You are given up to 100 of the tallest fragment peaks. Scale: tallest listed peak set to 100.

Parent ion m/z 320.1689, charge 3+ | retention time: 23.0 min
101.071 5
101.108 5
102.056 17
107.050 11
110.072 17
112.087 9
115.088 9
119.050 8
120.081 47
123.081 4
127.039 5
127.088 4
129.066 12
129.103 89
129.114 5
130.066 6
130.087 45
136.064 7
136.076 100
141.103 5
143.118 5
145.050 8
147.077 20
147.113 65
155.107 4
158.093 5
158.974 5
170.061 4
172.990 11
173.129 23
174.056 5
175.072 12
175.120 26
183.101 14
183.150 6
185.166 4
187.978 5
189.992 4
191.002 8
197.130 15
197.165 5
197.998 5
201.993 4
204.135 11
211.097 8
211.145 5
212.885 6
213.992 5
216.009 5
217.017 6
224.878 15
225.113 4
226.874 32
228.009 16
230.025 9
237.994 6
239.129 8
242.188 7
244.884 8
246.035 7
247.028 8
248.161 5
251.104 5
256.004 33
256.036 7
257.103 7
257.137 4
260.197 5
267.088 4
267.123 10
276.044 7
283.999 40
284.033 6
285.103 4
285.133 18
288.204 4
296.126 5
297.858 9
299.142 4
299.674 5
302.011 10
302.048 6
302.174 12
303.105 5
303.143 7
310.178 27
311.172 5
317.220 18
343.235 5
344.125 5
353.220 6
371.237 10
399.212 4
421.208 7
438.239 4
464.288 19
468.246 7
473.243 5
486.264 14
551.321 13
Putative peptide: KLEDYYK - likely, 80%
Peak identities: 147.113 is y1, 310.178 is y2, 473.243 is y3, 242.188 is b2, 371.237 is b3, 486.264 is b4, 129.103 is y1-H2O, 130.087 is y1-NH3, 147.077 is y2-NH3++, 353.220 is b3-H2O, 468.246 is b4-H2O, 101.108 is a1, 343.235 is a3, 102.056 is immonium E, 136.076 is immonium Y

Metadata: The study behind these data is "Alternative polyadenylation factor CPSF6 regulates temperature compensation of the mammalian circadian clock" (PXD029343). The sample is from Homo sapiens. Sample conditions: strain: U-2 OS; material: cells. Proteolysis was carried out with trypsin. Peptides were fragmented with HCD and the spectra were recorded on Q Exactive HF.